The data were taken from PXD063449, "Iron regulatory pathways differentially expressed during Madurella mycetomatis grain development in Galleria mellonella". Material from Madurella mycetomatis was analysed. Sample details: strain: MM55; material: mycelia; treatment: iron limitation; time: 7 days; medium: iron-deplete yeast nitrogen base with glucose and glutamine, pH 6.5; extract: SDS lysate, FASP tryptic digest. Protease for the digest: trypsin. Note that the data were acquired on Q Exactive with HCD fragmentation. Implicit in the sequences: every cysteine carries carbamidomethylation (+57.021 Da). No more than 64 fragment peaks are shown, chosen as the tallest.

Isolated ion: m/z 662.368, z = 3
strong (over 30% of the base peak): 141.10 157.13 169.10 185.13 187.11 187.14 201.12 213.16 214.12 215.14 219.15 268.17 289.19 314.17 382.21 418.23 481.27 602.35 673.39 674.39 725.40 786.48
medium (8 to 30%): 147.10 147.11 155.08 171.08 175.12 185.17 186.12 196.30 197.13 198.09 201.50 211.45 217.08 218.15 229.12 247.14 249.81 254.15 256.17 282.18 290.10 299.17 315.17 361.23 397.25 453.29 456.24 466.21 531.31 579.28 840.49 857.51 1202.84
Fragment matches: 147.11 = y1 +K; 218.15 = y2 +A; 289.19 = y3 +A; 418.23 = y4 +E; 531.31 = y5 +L; 602.35 = y6 +A; 673.39 = y7 +A; 786.48 = y8 +I; 857.51 = y9 +A; 185.13 = b2 +AL; 282.18 = b3 +P; 201.12 = y2-NH3; 157.13 = a2; 256.17 = internal AIA; 268.17 = internal PAV; 314.17 = internal ALE; 315.17 = internal NVT; 382.21 = internal PAVN; 481.27 = internal PAVNV
Peptide candidates:
  ALPAVNVTSSSTAIAALEAAK: 99%
Modified residues: none | Elemental formula: C86H149N23O30 | Protein's organism: Madurella mycetomatis | Neutral mass: 1984.082 Da